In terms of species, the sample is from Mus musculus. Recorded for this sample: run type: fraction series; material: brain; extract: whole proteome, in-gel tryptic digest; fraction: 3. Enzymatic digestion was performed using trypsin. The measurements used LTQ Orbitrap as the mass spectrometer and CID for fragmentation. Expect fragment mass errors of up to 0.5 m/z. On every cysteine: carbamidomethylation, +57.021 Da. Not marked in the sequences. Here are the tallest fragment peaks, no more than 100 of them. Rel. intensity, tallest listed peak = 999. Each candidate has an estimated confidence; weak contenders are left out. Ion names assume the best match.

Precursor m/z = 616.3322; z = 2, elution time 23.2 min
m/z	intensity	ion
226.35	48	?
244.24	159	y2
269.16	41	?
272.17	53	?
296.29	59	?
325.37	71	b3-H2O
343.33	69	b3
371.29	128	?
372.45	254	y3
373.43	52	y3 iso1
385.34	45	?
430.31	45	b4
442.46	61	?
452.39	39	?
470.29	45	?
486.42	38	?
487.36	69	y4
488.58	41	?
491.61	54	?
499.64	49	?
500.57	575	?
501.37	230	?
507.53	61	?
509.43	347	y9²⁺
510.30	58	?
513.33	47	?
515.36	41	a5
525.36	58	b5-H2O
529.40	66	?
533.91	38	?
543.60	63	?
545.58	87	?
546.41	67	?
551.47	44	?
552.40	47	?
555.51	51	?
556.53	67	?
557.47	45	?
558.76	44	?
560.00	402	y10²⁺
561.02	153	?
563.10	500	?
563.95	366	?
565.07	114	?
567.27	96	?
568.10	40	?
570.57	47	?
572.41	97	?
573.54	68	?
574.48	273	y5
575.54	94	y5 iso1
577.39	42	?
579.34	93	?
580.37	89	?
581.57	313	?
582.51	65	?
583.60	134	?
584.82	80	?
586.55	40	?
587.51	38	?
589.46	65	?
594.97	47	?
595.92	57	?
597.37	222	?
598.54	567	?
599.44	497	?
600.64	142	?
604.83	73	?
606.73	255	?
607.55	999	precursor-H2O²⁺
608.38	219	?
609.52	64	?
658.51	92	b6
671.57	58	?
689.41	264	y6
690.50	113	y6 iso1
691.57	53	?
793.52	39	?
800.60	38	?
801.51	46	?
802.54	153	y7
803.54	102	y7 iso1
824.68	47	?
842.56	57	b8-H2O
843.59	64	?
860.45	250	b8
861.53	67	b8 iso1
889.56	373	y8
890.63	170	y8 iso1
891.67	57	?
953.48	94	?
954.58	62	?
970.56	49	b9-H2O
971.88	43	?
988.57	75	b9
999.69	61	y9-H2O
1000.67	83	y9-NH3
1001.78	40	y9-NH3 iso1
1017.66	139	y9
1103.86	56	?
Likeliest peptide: LTQSLDSDKPK - 0.99
Elemental formula: C52H90N14O20 | Explained intensity: 40% | Bonds covered: 9 of 10 | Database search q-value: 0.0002 | From protein: Ras association (RalGDS/AF-6) and pleckstrin homology domains 1 (Raph1, F2Z3U3) | Location: 38-48 | Species: Mus musculus | Residues the ladder does not order: P10-K11